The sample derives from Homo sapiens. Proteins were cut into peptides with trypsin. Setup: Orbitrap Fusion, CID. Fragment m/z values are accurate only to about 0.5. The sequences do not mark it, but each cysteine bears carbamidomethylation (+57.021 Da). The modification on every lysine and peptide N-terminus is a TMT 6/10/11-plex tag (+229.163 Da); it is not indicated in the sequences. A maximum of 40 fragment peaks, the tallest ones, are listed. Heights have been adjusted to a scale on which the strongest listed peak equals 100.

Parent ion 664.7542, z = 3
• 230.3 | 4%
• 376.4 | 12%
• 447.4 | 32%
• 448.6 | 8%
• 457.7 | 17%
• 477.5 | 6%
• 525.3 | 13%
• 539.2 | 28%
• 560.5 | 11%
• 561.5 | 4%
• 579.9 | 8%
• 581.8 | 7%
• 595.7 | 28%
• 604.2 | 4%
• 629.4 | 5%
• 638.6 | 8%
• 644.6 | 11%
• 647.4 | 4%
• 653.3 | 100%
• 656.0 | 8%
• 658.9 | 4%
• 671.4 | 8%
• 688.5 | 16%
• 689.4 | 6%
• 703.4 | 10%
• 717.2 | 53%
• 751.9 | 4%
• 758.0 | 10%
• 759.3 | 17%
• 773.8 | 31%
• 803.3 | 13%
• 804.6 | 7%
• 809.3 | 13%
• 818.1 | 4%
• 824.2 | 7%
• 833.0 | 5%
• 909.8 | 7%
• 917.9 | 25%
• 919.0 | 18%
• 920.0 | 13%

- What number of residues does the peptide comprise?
  Length: 11 residues.

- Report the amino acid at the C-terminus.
  Lysine, K.

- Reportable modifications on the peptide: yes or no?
  None to report.

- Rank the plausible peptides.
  {"VKLNYLDQIAK": "99%"}

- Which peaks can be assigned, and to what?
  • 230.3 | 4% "n/a"
• 376.4 | 12% "y1"
• 447.4 | 32% "y2"
• 448.6 | 8% "y2 M+1"
• 457.7 | 17% "b4++"
• 477.5 | 6% "n/a"
• 525.3 | 13% "n/a"
• 539.2 | 28% "b5++"
• 560.5 | 11% "y3"
• 561.5 | 4% "y3 M+1"
• 579.9 | 8% "n/a"
• 581.8 | 7% "n/a"
• 595.7 | 28% "b6++"
• 604.2 | 4% "n/a"
• 629.4 | 5% "n/a"
• 638.6 | 8% "n/a"
• 644.6 | 11% "n/a"
• 647.4 | 4% "n/a"
• 653.3 | 100% "b7++"
• 656.0 | 8% "n/a"
• 658.9 | 4% "p-H2O+++"
• 671.4 | 8% "y4-NH3"
• 688.5 | 16% "y4"
• 689.4 | 6% "y4 M+1"
• 703.4 | 10% "n/a"
• 717.2 | 53% "b8++"
• 751.9 | 4% "n/a"
• 758.0 | 10% "n/a"
• 759.3 | 17% "n/a"
• 773.8 | 31% "b9++"
• 803.3 | 13% "n/a"
• 804.6 | 7% "n/a"
• 809.3 | 13% "b10++"
• 818.1 | 4% "n/a"
• 824.2 | 7% "n/a"
• 833.0 | 5% "n/a"
• 909.8 | 7% "n/a"
• 917.9 | 25% "n/a"
• 919.0 | 18% "n/a"
• 920.0 | 13% "n/a"

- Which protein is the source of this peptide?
  Lysine-specific demethylase 5C (KDM5C, P41229), residues 81 to 91 (not unique: other genes encoding it, 1).

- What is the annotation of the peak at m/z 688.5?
  The peak at m/z 688.5 is assigned to y4, which represents the last 4 residues (QIAK), charge 1+.

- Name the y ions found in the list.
  y1, y2, y3 and y4.

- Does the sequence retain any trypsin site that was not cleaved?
  1 left uncut: after K2.